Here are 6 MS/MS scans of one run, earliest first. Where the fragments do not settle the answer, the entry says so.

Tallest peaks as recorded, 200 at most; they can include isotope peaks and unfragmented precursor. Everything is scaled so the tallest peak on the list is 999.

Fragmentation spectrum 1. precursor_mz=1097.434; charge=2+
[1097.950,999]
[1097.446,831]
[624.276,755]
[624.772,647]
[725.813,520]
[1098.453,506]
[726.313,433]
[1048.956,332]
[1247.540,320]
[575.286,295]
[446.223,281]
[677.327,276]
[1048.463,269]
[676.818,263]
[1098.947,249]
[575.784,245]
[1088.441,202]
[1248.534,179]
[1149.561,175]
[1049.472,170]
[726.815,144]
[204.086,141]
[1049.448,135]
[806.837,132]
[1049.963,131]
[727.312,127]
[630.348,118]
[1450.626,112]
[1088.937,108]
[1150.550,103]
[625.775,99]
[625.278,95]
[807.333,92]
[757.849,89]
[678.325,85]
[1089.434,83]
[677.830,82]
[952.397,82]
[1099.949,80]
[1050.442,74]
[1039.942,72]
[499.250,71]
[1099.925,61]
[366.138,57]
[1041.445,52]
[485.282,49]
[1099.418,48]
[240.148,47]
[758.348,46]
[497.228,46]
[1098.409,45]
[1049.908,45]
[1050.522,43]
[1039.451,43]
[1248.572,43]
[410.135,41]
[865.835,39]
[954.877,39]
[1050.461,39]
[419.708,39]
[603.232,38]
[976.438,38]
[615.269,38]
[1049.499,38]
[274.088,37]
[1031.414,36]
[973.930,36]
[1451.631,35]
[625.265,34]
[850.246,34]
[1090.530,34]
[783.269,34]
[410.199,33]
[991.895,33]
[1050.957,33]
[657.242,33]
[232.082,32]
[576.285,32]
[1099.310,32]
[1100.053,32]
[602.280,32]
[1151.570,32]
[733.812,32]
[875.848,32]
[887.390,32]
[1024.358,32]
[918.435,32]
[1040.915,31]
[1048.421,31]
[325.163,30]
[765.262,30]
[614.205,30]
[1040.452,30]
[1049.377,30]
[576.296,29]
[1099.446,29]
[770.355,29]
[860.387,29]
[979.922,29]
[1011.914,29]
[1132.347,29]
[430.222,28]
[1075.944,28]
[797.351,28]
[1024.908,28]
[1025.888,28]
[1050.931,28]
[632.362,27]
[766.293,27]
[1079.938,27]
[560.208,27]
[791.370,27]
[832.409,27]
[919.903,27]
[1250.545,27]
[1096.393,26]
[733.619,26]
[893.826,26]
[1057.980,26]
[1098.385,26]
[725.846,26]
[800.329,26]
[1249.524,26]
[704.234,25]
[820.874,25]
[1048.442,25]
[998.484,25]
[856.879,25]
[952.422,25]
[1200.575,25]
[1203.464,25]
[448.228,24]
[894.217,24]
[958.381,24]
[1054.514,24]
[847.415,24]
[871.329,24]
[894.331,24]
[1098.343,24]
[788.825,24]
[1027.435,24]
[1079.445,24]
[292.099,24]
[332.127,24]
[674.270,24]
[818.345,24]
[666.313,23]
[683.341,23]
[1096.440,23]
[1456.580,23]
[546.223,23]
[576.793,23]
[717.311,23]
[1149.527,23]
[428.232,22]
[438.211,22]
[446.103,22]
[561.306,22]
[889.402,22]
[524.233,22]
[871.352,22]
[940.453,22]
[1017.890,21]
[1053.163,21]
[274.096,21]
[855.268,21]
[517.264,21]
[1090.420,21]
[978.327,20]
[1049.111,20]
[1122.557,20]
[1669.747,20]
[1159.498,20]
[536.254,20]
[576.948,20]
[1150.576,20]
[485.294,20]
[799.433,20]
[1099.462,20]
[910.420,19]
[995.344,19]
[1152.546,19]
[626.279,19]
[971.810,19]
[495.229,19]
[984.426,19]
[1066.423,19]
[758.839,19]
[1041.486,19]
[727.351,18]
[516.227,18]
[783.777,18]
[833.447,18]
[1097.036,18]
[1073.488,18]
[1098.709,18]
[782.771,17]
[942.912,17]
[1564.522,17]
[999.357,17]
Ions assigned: no ion series assigned
Sequences that fit: none found

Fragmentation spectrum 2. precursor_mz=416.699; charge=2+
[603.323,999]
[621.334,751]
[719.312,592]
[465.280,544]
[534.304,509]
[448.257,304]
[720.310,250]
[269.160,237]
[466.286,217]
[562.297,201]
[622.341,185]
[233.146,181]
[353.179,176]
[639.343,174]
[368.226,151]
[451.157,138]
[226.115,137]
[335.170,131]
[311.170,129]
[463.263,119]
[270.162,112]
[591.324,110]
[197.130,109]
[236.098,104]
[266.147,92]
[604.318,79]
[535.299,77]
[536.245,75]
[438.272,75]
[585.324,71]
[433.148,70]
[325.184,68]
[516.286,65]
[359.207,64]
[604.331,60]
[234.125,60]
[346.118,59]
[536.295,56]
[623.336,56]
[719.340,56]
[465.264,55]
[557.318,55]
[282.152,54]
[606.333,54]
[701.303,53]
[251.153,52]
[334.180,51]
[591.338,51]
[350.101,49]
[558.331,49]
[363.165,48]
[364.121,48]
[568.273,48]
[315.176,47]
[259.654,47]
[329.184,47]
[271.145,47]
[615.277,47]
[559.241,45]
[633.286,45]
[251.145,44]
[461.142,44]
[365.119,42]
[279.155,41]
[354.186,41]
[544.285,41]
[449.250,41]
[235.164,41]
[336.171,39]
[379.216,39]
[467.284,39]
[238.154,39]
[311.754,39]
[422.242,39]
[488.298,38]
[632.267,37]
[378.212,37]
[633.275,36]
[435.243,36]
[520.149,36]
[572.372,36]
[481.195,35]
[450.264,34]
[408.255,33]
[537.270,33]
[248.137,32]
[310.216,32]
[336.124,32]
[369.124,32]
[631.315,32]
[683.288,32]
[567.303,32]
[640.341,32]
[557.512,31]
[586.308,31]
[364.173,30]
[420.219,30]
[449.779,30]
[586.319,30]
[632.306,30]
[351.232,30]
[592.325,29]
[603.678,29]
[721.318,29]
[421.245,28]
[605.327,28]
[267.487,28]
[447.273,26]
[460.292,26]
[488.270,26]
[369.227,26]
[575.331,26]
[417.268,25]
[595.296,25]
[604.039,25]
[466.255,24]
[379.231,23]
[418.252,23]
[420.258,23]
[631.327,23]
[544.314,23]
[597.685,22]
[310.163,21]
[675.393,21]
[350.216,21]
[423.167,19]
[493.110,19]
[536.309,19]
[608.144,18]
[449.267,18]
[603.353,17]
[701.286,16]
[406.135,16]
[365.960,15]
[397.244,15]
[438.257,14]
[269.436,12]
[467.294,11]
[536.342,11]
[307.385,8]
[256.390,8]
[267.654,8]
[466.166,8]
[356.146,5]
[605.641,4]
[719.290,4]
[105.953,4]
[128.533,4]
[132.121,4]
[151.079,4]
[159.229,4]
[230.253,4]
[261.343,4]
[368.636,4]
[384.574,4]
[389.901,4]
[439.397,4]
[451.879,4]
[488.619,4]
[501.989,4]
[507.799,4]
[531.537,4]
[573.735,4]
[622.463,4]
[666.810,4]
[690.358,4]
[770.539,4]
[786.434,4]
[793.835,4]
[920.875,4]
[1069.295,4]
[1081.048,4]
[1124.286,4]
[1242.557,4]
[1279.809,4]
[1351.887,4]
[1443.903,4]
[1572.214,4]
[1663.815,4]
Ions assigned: no ion series assigned
Sequences that fit: no peptide assigned

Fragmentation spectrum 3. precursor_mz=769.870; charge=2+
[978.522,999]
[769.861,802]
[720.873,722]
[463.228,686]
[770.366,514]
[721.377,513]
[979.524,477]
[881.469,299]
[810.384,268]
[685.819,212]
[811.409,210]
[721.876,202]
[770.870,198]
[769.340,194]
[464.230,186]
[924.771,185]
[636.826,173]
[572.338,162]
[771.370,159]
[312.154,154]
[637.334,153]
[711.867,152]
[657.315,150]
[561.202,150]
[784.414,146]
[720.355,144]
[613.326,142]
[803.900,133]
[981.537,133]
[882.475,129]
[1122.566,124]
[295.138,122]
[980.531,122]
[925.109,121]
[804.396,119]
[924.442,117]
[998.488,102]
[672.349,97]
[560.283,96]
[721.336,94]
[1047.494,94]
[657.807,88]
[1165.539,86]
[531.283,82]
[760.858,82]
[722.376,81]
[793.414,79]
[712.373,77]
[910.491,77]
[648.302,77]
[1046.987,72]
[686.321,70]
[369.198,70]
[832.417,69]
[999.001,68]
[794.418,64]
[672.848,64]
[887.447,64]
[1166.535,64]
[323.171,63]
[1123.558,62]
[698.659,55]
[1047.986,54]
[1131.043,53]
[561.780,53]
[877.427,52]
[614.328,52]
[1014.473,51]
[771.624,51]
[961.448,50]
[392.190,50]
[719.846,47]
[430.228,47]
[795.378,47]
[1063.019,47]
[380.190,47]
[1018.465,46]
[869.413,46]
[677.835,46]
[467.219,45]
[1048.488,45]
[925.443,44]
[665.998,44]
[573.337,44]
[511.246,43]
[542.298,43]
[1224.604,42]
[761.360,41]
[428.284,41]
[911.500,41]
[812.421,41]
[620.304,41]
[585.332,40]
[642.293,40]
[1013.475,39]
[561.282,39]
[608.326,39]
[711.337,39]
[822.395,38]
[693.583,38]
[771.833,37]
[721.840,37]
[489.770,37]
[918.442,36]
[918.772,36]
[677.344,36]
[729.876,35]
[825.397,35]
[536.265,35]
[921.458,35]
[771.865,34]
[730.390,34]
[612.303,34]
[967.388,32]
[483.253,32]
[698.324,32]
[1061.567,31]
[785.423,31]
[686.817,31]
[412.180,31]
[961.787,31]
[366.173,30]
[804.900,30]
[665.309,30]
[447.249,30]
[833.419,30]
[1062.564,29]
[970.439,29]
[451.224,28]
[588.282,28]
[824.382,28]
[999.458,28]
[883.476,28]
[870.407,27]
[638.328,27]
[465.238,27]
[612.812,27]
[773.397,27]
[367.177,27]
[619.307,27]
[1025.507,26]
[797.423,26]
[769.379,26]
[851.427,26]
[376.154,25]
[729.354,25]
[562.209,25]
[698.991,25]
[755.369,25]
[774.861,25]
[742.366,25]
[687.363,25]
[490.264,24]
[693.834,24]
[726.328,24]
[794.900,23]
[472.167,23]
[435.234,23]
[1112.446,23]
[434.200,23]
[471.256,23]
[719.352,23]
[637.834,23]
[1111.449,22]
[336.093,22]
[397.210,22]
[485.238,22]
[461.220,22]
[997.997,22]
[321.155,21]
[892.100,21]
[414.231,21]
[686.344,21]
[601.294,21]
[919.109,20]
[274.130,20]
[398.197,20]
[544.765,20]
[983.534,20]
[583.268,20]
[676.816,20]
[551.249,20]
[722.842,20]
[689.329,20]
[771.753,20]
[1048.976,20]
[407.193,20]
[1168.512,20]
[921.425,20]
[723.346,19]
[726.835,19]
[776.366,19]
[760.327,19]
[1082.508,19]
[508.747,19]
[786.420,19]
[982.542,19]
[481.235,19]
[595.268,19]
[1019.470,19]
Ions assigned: no ion series assigned
Sequences that fit: unassigned

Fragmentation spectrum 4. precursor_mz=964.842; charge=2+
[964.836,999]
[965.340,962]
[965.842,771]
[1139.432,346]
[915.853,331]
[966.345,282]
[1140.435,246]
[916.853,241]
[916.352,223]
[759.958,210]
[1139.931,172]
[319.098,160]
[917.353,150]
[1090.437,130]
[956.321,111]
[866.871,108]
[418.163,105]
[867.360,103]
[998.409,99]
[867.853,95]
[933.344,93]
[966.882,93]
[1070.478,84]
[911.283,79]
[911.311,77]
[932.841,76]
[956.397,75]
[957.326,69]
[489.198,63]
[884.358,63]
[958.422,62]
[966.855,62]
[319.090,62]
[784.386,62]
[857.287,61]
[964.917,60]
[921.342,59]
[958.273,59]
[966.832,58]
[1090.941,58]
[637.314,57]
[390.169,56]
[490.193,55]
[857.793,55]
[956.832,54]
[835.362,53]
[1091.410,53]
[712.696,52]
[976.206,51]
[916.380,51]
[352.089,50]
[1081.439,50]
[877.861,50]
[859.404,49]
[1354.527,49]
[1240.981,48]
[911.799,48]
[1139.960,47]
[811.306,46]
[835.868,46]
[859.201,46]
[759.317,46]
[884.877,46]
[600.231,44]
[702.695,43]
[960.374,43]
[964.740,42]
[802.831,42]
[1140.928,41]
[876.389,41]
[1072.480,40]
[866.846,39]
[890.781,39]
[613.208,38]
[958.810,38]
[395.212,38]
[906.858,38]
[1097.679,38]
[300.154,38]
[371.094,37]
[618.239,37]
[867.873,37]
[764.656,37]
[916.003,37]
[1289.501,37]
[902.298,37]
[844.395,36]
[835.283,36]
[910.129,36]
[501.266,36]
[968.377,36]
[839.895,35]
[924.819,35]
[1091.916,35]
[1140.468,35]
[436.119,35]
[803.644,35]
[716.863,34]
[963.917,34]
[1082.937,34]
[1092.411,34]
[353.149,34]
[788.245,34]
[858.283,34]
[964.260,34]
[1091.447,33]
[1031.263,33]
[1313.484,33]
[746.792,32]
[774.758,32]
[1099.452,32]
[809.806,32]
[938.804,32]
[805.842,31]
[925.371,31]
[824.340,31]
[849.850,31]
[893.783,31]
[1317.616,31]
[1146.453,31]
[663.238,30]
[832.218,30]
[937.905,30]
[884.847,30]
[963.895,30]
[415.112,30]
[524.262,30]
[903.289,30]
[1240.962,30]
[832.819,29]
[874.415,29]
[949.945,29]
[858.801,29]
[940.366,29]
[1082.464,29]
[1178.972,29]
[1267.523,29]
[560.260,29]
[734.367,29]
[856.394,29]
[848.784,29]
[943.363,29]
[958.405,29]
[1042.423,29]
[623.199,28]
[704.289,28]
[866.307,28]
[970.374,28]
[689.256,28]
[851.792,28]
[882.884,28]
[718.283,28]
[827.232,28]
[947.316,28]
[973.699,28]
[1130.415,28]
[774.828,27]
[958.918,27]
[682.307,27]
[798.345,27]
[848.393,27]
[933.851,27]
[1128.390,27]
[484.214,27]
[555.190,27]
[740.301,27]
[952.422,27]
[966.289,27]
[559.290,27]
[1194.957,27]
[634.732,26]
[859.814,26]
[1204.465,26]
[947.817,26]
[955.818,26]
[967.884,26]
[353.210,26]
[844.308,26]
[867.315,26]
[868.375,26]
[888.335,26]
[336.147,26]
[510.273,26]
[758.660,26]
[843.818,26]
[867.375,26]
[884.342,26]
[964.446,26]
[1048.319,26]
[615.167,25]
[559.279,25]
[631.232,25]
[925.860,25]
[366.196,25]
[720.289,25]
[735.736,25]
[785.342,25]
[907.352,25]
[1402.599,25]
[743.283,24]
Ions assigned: no ion series assigned
Sequences that fit: no reliable match

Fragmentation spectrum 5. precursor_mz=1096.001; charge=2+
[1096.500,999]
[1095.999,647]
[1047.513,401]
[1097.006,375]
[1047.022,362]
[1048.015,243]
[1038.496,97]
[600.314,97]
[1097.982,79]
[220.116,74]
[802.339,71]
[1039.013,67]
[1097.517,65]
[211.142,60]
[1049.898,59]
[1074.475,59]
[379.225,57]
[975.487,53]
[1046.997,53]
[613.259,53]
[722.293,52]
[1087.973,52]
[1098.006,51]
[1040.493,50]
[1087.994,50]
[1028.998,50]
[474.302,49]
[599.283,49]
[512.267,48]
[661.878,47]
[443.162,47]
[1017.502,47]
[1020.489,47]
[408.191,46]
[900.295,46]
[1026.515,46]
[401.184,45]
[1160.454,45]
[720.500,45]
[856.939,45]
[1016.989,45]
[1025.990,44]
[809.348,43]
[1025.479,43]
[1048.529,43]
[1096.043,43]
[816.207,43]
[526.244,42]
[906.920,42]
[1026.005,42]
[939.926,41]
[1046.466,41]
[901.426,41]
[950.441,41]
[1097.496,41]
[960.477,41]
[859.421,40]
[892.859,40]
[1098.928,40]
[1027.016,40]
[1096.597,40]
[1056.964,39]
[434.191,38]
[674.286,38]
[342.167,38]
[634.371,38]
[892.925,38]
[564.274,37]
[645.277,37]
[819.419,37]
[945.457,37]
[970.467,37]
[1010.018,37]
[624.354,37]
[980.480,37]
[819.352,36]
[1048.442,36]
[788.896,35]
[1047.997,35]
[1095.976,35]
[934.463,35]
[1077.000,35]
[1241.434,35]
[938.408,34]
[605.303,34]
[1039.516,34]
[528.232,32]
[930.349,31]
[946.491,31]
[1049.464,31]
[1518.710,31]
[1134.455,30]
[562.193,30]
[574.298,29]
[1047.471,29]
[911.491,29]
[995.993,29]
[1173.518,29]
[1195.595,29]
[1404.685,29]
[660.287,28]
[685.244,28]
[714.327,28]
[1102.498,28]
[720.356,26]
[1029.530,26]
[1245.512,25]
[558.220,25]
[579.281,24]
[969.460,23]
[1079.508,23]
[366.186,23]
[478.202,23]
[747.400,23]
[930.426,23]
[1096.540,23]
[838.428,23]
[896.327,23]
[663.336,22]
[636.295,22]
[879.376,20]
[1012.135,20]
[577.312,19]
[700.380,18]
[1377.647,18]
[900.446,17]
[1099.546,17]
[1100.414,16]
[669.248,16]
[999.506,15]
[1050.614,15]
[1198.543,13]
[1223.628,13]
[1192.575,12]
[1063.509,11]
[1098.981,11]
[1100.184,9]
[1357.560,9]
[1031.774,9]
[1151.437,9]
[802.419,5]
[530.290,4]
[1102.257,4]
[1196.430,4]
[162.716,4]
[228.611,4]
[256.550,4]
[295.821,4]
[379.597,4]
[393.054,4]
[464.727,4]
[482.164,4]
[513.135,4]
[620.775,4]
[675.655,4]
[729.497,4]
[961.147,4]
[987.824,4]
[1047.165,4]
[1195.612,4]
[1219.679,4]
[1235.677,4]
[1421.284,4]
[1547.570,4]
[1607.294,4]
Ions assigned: no ion series assigned
Sequences that fit: no confident match

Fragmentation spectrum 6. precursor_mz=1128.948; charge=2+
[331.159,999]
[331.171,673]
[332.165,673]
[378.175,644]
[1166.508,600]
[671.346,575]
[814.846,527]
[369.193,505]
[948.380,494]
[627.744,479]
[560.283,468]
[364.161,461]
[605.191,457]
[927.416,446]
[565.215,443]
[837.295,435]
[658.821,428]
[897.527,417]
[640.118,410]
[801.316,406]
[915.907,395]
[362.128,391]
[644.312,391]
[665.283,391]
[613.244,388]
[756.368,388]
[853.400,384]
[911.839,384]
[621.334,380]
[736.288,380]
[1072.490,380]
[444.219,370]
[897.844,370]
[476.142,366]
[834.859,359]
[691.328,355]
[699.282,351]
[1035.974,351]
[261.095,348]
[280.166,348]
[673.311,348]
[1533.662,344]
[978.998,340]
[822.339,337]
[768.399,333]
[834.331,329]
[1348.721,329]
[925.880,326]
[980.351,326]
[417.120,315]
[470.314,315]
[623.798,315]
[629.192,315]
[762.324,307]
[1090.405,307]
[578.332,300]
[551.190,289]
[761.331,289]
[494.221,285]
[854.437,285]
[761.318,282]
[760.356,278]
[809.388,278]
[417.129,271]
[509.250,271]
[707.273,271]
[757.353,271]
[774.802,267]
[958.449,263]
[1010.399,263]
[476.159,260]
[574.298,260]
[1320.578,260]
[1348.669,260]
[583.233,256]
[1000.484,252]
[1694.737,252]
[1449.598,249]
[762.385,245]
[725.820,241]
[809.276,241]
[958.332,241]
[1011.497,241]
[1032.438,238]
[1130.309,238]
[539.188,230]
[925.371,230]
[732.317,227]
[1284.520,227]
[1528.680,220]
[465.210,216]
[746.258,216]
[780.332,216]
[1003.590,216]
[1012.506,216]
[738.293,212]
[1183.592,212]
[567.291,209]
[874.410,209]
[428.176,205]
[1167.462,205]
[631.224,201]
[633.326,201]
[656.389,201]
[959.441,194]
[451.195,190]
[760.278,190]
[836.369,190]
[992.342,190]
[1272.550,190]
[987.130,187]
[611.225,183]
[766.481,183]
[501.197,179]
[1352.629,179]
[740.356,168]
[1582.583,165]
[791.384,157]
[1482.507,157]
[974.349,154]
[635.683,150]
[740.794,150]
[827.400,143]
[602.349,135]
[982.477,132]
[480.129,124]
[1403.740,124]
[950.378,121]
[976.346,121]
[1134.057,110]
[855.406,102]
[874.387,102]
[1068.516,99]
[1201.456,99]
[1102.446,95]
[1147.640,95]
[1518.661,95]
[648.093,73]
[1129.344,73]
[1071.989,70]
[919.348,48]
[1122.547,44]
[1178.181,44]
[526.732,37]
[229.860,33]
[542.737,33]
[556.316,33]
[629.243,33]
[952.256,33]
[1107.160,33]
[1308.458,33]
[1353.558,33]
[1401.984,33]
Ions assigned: no ion series assigned
Sequences that fit: none found

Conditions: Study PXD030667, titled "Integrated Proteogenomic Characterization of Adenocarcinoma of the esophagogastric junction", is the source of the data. Source species: Homo sapiens. Tissue ground in liquid nitrogen, Triton X-100 lysis, TCA precipitation, trypsin digestion; IMAC phosphopeptide enrichment for phosphoproteome; nanoElute nanoLC on 25 cm C18 column, timsTOF Pro in PASEF mode. The digesting enzyme was trypsin.